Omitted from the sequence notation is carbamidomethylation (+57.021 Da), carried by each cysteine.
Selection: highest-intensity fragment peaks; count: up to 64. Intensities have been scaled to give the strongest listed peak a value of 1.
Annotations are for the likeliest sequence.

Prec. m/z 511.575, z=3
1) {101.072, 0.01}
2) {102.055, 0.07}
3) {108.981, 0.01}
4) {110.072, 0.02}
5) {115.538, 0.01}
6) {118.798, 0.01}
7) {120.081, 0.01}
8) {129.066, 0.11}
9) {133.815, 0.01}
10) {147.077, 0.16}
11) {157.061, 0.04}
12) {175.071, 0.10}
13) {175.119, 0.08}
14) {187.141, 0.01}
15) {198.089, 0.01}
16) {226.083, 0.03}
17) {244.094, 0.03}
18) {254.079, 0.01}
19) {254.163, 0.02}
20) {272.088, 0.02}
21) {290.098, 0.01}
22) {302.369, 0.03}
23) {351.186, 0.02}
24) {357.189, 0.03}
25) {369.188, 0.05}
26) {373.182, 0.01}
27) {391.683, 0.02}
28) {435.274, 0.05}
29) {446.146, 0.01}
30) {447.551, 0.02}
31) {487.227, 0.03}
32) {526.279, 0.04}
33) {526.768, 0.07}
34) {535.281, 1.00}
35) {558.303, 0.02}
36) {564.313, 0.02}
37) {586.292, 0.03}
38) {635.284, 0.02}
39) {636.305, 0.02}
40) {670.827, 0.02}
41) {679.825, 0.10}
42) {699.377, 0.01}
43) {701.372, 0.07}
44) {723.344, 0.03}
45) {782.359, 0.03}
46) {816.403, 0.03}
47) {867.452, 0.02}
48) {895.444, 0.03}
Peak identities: y1 +R = 175.12, y3 +FI = 435.27, y4 +E = 564.31, y5 +H = 701.37, y5++ = 351.19, y6 +D = 816.40, y8++ +PR = 535.28, y10++ +SD = 636.31, y11++ +S = 679.83, y12++ +S = 723.34, b2 +SS = 175.07, y8-H2O++ = 526.28, y8-NH3++ = 526.77, y11-H2O++ = 670.83, b2-H2O = 157.06, b3-H2O = 244.09, a2 = 147.08, internal PR = 254.16, internal SSD-H2O = 272.09, internal SSD = 290.10, internal DPR = 369.19, internal PRDHEF = 782.36, imm E = 102.06, imm H = 110.07, imm F = 120.08
Top candidate: SSSSDPRDHEFIR
Confidence: 0.99
Bond coverage: 9 of 12 | From protein: Mitochondrial 2-methylisocitrate lyase ICL2 (ICL2, Q12031) | Residues: 285-297 | Species: Saccharomyces cerevisiae | Termini: one end was not made by the enzyme | Residues the ladder does not order: S4-D5, P6-R7, F11-I12

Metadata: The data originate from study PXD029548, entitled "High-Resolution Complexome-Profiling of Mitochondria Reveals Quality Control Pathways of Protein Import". Species of origin: Saccharomyces cerevisiae. Recorded for this sample: material: isolated mitochondria; extract: digitonin-solubilised protein complexes, blue native gel slice; fraction: gel slice 113. Proteolytic enzyme: trypsin. Instrument for these spectra: Orbitrap Exploris 480.